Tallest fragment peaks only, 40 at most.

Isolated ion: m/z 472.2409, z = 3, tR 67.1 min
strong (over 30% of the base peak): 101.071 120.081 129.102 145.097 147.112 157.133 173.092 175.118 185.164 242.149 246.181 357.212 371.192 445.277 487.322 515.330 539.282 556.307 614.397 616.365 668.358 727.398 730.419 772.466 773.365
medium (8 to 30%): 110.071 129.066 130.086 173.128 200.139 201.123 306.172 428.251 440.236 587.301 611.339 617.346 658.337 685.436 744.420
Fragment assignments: {"y1+": 175.118, "y3+": 440.236, "y4+": 587.301, "y5+": 658.337, "y6+": 773.365, "a2+": 157.133, "internal-LQE": 371.192, "imm(Q)": 101.071, "imm(H)": 110.071, "imm(F)": 120.081}
Top hit: ALQESIDAFHQR
P(correct): 90%
PTMs: none
Chemical formula: C61H95N19O20
Monoisotopic mass: 1413.7001 Da
Matched intensity: 30%
Species: Mus musculus
Order not fixed by the main ion series: A1-I6, H10-Q11
Apparently also in the isolation window: KVEAQLQELQVK/3 at m/z 471.61, with y1+ 147.112, y2+ 246.181, b3+ 357.212, b4+ 428.251, y4+ 487.322, b5+ 556.307, y5+ 616.365, y6+ 744.420

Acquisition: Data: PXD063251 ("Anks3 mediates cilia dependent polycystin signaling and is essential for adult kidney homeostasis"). Sample origin: Mus musculus. Sample conditions: strain: Pkd1 flox/flox; Pax8rtTA; TetOCre; material: primary kidney cell culture; extract: anti-Anks3 immunoprecipitate, 75 kDa gel band. Protein cleavage by trypsin. The data come from Q Exactive Plus.